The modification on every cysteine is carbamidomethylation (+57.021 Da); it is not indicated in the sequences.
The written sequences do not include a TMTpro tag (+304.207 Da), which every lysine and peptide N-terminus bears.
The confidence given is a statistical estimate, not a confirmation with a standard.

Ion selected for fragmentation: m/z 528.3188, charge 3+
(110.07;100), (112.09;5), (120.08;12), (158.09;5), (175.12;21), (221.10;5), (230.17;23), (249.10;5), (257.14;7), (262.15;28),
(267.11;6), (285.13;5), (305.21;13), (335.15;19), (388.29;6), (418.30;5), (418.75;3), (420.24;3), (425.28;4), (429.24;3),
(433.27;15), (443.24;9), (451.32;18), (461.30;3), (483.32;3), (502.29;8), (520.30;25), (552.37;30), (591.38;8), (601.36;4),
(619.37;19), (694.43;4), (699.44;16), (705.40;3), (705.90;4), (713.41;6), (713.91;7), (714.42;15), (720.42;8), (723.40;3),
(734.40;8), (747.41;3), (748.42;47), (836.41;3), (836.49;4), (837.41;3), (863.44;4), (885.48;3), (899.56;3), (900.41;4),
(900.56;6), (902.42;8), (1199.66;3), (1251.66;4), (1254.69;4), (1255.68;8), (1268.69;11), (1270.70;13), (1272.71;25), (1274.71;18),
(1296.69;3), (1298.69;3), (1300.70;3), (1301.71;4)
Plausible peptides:
* LSNDEIKR - 90%
Formula: C56[13C]14H121N15[15N]4O21
Calculated mass: 1581.9336 Da
Cleavages seen: 5 of 7
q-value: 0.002
Protein: Disheveled-associated activator of morphogenesis 1 (DAAM1, Q9Y4D1)
Organism: Homo sapiens
Precursor neutral mass: 1581.935 Da
Order taken from the database: S2-N3, I6-K7
Labelled peaks: R-NH3 immonium (112.09), y1-NH3 (158.09), y1 (175.12), cleaved tag (305.21), b1 (418.30), y4++ (425.28), a3 (591.38), b3-H2O (601.36), b3 (619.37), b4 (734.40), b5 (863.44)
Further peaks fit a co-eluting peptide: QSVEHFTK (3+, m/z 528.64): y1 (451.32), b2 (520.30), y2 (552.37), y3 (699.44), b4 (748.42), y4 (836.49), b5 (885.48)

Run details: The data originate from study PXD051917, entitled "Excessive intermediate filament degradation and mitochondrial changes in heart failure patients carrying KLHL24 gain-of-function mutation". The biological material was derived from Homo sapiens. enzyme=trypsin. Instrument: Orbitrap Exploris 480; fragmentation: HCD.